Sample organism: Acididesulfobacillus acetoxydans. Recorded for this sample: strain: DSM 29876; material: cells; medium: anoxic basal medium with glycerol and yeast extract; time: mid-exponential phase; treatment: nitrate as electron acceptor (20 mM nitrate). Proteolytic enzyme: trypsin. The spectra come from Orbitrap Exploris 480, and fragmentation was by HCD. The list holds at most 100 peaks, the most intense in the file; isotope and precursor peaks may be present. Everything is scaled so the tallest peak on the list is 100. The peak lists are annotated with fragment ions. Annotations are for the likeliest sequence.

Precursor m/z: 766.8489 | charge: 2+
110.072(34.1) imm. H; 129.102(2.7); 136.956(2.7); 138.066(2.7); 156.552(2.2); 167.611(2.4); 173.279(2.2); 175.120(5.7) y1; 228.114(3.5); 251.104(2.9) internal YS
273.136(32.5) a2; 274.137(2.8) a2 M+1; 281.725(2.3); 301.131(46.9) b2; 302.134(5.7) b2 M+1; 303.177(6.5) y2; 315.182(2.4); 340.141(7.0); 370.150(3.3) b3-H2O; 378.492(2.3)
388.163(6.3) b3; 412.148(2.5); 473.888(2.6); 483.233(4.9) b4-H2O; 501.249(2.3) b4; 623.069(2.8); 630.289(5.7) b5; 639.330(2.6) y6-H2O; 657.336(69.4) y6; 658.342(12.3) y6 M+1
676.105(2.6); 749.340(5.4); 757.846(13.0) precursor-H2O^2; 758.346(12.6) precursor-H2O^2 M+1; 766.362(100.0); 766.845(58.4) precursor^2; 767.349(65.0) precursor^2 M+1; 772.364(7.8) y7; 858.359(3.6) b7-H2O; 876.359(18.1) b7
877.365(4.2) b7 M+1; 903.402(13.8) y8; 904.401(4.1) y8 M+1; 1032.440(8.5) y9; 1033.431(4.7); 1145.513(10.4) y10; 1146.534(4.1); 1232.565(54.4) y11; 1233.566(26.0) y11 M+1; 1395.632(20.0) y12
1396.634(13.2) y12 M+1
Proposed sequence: HYSLEMDPAGEQR
Certainty: 99%
Mods: none
Formula: C64H97N19O23S
Calculated monoisotopic mass: 1531.6725 Da
Error: +7.0 ppm
Backbone bonds with an ion: 9 of 12
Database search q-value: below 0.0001
Protein: UBA-like (DEACI_1283, A0A8S0Y4Z3)
Location: 123-135
Measured neutral mass: 1531.683 Da
Order not fixed by the main ion series: P8-E11